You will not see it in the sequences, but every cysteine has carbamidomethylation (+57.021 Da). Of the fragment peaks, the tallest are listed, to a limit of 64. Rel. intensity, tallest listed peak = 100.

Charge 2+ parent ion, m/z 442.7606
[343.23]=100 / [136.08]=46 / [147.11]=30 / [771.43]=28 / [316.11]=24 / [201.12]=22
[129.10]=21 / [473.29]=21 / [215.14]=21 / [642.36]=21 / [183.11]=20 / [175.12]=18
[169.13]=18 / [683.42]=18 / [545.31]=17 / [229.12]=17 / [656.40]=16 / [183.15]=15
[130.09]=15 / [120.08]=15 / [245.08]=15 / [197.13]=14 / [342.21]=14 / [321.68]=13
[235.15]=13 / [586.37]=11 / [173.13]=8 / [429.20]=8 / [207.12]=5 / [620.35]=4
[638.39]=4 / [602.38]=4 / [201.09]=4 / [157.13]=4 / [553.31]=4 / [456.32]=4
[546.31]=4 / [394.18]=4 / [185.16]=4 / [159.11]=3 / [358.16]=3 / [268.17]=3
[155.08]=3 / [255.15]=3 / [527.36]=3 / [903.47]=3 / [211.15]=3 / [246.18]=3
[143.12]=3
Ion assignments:
147.11  y1
246.18  y2
343.23  y3
456.32  y4
527.36  y5
656.40  y6
771.43  y7
229.12  b2
358.16  b3
429.20  b4
129.10  y1-H2O
130.09  y1-NH3
638.39  y6-H2O
201.12  a2
316.11  internal DEA
Leading candidate: LDEAIPVK
Confidence: 0.99
PTMs: none; Formula: C40H69N9O13; Share of listed intensity explained: 44%; Bond coverage: 7 of 7; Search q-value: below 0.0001; Observed mass: 883.507 Da; Order taken from the database: none

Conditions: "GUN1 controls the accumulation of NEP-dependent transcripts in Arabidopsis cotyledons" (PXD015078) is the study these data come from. The sample analysed here came from Arabidopsis thaliana. Conditions of this sample: strain: Col-0; genotype: wild type; material: seedlings (cotyledons); treatment: none (no lincomycin); time: 6 days after sowing; extract: soluble protein fraction. Proteins were digested with trypsin. The peptides were measured on Q Exactive.